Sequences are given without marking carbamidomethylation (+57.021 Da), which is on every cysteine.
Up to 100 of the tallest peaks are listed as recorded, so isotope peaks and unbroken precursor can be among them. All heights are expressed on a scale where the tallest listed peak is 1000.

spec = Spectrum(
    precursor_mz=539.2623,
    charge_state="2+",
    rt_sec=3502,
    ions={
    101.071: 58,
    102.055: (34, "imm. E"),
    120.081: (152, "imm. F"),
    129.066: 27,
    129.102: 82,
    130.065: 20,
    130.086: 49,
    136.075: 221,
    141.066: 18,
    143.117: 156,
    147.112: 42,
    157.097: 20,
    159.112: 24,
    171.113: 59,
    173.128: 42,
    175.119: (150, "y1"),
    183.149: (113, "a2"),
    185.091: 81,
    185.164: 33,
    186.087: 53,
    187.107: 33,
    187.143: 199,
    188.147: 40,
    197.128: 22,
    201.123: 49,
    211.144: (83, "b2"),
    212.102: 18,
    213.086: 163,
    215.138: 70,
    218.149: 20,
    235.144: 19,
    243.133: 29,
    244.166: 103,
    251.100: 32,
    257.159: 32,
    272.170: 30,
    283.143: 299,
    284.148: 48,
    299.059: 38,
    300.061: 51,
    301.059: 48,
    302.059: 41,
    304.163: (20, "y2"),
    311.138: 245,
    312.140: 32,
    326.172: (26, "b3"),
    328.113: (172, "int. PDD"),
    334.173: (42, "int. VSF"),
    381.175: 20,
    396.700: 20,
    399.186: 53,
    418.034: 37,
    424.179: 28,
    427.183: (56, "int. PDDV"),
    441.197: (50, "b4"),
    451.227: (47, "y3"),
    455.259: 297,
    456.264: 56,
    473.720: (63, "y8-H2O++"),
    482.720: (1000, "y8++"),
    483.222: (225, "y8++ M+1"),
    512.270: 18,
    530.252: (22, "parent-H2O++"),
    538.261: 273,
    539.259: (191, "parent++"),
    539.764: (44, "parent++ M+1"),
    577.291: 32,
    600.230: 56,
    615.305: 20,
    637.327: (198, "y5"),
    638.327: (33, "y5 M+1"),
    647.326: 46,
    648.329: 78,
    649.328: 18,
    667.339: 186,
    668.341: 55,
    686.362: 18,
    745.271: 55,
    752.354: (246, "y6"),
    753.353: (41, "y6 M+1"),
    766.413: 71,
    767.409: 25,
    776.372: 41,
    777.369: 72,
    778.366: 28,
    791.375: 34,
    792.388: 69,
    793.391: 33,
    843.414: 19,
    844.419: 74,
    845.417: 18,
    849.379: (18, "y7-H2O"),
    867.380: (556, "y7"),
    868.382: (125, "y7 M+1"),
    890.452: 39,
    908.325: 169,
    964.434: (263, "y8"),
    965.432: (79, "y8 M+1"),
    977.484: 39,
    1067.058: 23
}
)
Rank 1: LPDDVSFER (high, 99%)
Precursor mass error: -3.5 ppm
Intensity explained: 46%
Measured neutral mass: 1076.510 Da
Residues the ladder does not order: V5-S6

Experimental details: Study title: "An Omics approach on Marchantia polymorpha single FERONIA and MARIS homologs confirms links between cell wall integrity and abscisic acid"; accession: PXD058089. Material from Marchantia polymorpha was analysed. Digestion enzyme: trypsin. The spectra come from Q Exactive Plus, and fragmentation was by HCD.